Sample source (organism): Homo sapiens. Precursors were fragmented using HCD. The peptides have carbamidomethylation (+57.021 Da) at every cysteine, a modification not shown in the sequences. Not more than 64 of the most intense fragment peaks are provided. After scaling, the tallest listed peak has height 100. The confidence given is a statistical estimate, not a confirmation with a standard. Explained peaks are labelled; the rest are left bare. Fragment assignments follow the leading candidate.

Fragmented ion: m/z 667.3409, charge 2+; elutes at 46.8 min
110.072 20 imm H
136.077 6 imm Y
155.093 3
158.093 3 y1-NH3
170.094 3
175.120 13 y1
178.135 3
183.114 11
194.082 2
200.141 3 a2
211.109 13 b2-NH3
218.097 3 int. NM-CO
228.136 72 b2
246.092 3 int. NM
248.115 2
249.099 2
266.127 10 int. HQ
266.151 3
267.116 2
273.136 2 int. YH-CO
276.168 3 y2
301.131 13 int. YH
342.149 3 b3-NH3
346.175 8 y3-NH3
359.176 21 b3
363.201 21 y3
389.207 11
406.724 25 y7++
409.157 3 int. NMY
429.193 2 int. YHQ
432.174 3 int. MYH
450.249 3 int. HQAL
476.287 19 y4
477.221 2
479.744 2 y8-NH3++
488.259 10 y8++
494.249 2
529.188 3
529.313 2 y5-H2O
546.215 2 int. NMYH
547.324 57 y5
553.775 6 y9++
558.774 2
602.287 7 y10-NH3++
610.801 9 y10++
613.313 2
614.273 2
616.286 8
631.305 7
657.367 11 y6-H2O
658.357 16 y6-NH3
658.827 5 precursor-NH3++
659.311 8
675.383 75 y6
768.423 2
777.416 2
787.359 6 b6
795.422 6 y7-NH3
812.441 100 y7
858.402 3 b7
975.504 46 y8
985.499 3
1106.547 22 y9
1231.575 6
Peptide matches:
  LNMYHQALSTR, 0.99
Error: +4.8 ppm
Share of listed intensity explained: 88%
Protein match: Exocyst complex component 3 (EXOC3, O60645)
Residues: 312-322
Precursor neutral mass: 1332.667 Da